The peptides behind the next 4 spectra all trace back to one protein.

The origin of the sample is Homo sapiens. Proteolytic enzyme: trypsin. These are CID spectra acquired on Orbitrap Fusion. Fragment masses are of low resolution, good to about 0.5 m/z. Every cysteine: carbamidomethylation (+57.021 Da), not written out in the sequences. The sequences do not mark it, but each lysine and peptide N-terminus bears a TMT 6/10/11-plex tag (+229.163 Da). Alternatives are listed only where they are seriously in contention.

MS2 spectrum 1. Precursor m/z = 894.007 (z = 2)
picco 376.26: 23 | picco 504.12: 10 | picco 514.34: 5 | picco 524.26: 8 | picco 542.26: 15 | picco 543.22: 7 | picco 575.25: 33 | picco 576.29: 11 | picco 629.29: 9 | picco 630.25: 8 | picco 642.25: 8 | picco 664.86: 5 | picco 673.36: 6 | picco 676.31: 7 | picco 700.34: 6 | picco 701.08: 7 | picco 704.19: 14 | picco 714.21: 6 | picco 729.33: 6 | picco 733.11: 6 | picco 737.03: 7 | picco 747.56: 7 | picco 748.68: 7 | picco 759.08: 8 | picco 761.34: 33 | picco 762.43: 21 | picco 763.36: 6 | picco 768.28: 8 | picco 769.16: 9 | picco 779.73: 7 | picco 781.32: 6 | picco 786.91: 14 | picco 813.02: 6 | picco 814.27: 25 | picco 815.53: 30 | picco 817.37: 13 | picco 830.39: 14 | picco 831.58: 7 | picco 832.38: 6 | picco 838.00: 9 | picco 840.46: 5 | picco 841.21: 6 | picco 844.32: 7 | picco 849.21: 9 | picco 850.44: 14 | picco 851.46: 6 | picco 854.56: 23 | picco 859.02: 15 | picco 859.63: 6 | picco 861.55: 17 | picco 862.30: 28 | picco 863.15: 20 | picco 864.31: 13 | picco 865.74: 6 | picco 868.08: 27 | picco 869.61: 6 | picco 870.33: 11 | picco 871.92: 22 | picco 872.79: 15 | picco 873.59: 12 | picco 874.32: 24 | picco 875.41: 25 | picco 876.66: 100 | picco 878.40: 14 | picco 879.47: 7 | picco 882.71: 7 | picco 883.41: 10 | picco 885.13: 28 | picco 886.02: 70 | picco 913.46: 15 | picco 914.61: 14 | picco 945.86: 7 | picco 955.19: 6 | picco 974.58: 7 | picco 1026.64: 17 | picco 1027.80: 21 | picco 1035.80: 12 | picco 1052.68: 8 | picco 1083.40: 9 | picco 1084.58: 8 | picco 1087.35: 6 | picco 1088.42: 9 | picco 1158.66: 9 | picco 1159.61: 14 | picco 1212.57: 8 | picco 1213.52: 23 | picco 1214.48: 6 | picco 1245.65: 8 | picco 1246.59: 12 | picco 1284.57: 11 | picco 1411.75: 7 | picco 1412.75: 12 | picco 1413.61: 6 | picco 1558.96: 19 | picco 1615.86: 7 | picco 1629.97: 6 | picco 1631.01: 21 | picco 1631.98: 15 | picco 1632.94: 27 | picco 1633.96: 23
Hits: {"PSQSANVLGEAQK": "99%"}
Fragment matches: 376.26 (y1+); 504.12 (y2+); 514.34 (a3+); 524.26 (b3-H2O+); 542.26 (b3+); 543.22 (b3+ isotope); 575.25 (y3+); 576.29 (y3+ isotope); 629.29 (b4+); 700.34 (b5+); 704.19 (y4+); 761.34 (y5+); 762.43 (y5+ isotope); 814.27 (b6+); 874.32 (y6+); 885.13 (prec-H2O++); 913.46 (b7+); 1026.64 (b8+); 1083.40 (b9+); 1158.66 (y9+); 1212.57 (b10+); 1245.65 (y10+); 1411.75 (b12+)

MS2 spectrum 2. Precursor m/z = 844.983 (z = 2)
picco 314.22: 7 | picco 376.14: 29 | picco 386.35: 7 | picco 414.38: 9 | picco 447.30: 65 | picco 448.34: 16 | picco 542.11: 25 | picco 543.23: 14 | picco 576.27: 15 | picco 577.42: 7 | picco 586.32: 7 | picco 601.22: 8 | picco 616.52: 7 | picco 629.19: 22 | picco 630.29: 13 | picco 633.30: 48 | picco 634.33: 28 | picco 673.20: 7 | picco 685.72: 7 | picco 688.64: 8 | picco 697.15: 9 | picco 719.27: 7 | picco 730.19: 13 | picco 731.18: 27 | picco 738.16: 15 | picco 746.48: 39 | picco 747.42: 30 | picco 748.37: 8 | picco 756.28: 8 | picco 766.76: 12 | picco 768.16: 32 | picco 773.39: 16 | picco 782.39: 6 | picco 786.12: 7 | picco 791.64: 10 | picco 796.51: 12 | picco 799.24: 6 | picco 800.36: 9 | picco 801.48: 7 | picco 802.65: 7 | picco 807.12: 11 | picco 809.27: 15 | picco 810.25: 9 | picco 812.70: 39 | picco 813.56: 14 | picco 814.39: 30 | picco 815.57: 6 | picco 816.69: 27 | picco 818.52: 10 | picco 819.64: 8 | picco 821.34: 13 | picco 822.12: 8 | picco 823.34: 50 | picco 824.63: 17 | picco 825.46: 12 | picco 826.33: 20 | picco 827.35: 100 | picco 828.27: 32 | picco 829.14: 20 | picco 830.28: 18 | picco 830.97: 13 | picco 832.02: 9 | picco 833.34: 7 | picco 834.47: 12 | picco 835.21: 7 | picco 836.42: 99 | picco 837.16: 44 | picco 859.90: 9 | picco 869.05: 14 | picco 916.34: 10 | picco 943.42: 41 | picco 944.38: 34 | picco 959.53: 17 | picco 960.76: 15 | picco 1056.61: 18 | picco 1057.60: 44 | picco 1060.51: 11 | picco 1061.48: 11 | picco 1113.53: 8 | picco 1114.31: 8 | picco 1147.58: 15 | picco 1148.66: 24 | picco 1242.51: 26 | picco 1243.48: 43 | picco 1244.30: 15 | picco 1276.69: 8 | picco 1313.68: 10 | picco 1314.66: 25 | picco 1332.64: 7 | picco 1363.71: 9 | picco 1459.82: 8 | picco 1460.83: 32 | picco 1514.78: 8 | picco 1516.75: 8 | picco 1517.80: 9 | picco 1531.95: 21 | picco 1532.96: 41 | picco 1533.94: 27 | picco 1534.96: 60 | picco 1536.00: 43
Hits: {"PSQSTNVLGEAK": "99%"}
Fragment matches: 376.14 (y1+); 386.35 (a2+); 414.38 (b2+ or y6-H2O++); 447.30 (y2+); 448.34 (y2+ isotope); 542.11 (b3+); 576.27 (y3+); 577.42 (y3+ isotope); 601.22 (a4+); 629.19 (b4+); 633.30 (y4+); 730.19 (b5+); 746.48 (y5+); 826.33 (b6-H2O+); 943.42 (b7+); 959.53 (y7+); 1056.61 (b8+); 1060.51 (y8+); 1113.53 (b9+); 1147.58 (y9+); 1242.51 (b10+); 1313.68 (b11+)

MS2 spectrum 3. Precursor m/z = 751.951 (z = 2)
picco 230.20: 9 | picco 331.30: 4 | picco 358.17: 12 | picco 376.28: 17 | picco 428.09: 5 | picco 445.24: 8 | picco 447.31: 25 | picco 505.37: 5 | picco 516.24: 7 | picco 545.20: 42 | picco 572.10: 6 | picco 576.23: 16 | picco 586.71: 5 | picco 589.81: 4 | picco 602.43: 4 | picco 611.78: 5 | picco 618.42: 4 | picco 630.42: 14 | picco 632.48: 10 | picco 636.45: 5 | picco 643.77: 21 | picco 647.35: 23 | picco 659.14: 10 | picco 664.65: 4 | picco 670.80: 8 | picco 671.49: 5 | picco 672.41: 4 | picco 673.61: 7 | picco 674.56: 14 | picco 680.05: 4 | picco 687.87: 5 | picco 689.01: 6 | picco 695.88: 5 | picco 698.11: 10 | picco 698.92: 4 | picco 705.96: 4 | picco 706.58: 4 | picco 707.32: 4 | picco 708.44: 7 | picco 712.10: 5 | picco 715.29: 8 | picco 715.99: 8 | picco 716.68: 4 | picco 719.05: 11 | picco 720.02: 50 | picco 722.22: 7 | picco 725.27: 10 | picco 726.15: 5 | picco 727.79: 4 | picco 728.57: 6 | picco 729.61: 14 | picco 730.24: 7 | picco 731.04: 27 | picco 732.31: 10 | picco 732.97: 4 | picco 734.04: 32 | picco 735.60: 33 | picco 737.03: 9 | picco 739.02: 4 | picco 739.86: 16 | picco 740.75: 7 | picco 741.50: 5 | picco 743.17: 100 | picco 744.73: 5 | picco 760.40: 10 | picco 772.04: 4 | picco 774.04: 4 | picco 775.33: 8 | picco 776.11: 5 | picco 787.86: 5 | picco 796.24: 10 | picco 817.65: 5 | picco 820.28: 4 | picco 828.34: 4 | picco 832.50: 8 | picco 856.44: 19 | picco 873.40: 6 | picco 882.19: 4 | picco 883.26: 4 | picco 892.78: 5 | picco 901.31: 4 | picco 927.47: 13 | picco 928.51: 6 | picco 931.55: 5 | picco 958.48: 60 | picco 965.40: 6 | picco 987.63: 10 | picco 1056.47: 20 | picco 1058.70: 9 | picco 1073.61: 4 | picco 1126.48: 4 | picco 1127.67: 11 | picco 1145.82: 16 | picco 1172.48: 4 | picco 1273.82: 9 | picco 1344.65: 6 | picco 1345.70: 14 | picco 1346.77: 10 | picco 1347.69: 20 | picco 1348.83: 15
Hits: {"QSANLLAEAK": "99%"}
Fragment matches: 358.17 (b1+); 376.28 (y1+); 445.24 (b2+); 447.31 (y2+); 516.24 (b3+); 576.23 (y3+); 602.43 (a4+); 630.42 (b4+); 647.35 (y4+); 725.27 (b5-H2O+); 726.15 (b5-H2O+ isotope); 743.17 (prec-H2O++); 760.40 (y5+); 856.44 (b6+); 873.40 (y6+); 927.47 (b7+); 928.51 (b7+ isotope); 987.63 (y7+); 1056.47 (b8+); 1058.70 (y8+); 1127.67 (b9+); 1145.82 (y9+)

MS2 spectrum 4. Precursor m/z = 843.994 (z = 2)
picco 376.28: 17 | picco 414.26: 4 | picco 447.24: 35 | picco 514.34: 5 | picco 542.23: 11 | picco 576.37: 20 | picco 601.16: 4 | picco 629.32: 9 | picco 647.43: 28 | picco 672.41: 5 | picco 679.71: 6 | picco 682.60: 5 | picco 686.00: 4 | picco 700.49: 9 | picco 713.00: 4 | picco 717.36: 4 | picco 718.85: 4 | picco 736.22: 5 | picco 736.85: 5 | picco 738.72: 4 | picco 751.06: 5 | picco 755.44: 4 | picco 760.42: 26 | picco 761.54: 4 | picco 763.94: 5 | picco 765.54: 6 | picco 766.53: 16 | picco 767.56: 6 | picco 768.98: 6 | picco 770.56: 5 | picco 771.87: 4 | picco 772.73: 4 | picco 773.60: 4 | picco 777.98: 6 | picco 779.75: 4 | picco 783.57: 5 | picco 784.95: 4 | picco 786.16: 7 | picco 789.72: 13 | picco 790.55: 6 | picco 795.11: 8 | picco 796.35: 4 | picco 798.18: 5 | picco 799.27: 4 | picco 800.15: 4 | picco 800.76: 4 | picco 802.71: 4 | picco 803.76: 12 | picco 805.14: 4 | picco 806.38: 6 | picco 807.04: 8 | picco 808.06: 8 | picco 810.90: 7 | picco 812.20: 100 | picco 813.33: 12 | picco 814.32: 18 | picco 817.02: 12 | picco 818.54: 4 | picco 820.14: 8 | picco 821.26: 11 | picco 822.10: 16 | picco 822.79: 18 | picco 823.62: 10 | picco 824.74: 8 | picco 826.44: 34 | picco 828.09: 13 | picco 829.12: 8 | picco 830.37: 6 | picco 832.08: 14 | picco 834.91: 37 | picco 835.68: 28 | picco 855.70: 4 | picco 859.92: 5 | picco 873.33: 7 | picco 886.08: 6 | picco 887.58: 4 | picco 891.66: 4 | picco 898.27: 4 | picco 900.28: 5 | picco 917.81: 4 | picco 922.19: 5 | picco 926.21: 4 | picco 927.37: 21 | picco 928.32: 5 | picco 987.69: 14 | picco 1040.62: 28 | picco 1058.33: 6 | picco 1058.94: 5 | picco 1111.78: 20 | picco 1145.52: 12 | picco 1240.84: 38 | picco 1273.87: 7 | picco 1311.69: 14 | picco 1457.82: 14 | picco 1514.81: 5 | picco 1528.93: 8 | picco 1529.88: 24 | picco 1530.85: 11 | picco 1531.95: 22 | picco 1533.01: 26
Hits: {"PSQSANLLAEAK": "99%"}
Fragment matches: 376.28 (y1+); 414.26 (b2+); 447.24 (y2+); 514.34 (a3+); 542.23 (b3+); 576.37 (y3+); 629.32 (b4+); 647.43 (y4+); 672.41 (a5+); 700.49 (b5+); 760.42 (y5+); 761.54 (y5+ isotope); 814.32 (b6+); 834.91 (prec-H2O++); 855.70 (y6-H2O+); 927.37 (b7+); 928.32 (b7+ isotope); 987.69 (y7+); 1040.62 (b8+); 1111.78 (b9+); 1145.52 (y9+); 1240.84 (b10+); 1273.87 (y10+); 1311.69 (b11+)

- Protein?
  Immunoglobulin G-binding protein A (spa, P38507, Staphylococcus aureus).

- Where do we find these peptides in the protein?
  PSQSANVLGEAQK (72-84), PSQSTNVLGEAK (133-144), PSQSANLLAEAK (191-202), QSANLLAEAK (193-202).

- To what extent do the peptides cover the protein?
  37 out of 508 residues (7%).